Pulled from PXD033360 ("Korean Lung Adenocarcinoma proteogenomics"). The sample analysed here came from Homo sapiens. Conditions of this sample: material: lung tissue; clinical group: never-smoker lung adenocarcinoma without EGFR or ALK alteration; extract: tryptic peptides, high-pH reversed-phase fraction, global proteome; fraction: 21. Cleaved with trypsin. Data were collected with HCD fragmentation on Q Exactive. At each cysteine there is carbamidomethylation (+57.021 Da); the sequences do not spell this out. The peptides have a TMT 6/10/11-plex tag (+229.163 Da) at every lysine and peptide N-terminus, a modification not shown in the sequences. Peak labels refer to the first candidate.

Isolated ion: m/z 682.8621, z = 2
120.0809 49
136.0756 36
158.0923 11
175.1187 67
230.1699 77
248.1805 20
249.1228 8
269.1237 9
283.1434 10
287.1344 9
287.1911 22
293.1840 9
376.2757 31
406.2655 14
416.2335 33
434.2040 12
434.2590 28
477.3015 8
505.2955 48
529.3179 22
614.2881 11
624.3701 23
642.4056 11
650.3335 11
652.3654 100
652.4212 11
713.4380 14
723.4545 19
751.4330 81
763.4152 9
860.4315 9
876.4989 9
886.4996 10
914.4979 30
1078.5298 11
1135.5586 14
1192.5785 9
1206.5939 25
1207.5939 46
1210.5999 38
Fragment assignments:
y1 +R: 175.1187
y4 +YFE: 614.2881
y6 +FV: 860.4315
y8 +FA: 1078.5298
b1 +G: 287.1911
b2 +F: 434.2590
b3 +A: 505.2955
b4 +F: 652.3654
b5 +V: 751.4330
b6 +Y: 914.4979
y1-17: 158.0923
y2-17: 287.1344
y3-17: 434.2040
a2: 406.2655
a3: 477.3015
a4: 624.3701
a6: 886.4996
imm F: 120.0809
imm Y: 136.0756
intact tag: 230.1699
Putative peptide: GFAFVYFER 99%
Modified residues: only the fixed ones
Mass error: -2.3 ppm
Share of listed intensity explained: 65%
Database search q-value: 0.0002
Further peaks fit a co-eluting peptide: ADLIAYLK/2 at m/z 682.93, with y1 376.2757, b2 416.2335, b3 529.3179, b4 642.4056, y3 652.4212, b5 713.4380, y4 723.4545, b6 876.4989